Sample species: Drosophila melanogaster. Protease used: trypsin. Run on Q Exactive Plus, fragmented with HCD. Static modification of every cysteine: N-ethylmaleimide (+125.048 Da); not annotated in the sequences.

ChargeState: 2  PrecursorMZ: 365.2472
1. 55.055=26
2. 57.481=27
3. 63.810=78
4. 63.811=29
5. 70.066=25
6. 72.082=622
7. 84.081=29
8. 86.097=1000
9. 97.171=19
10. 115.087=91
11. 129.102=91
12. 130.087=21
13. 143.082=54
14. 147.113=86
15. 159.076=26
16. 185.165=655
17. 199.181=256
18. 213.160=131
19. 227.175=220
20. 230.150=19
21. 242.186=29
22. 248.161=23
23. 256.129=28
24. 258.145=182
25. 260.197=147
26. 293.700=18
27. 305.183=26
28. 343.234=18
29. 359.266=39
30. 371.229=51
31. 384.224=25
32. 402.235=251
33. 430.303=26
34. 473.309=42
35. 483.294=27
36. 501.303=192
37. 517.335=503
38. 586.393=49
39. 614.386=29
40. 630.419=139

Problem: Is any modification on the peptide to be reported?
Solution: No, nothing to report.

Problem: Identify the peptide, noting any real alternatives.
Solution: VISAVLK [99%]

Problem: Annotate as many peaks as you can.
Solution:
| m/z | ion |
|---|---|
| 72.082 | immonium V |
| 84.081 | immonium K-17 |
| 86.097 | immonium L/I |
| 129.102 | y1-18 |
| 130.087 | y1-17 |
| 147.113 | y1 |
| 159.076 | internal-SA |
| 185.165 | a2 |
| 213.160 | b2 |
| 242.186 | y2-18 |
| 258.145 | internal-SAV |
| 260.197 | y2 |
| 343.234 | a4 |
| 359.266 | y3 |
| 371.229 | b4 |
| 430.303 | y4 |
| 517.335 | y5 |
| 630.419 | y6 |
Likely interfering peptide: LLVPGTK, charge 2, m/z 364.24; its peaks: b2 227.175, y2 248.161, y3 305.183, y4 402.235, y5 501.303, y6 614.386